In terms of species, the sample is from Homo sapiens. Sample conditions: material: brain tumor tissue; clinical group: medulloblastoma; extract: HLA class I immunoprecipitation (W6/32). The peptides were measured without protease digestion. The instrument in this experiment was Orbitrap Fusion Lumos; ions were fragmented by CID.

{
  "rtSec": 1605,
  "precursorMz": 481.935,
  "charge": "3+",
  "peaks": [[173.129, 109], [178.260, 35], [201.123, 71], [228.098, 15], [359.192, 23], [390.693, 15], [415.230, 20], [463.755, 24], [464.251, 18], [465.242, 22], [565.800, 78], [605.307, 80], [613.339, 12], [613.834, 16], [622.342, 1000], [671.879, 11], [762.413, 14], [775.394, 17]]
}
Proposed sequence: TVINQTQKENLR (90%)
Modifications: none; Chemical formula: C60H106N20O21; Matched intensity: 83%; From protein: Large ribosomal subunit protein uL29 (RPL35, P42766); Location: 59-70; Order not shown by the fragments: N4-R12
Peak labels:
- 173.129: a2
- 201.123: b2
- 415.230: y10+++
- 565.800: y9++
- 613.339: y10-H2O++
- 613.834: y10-NH3++
- 622.342: y10++
- 671.879: y11++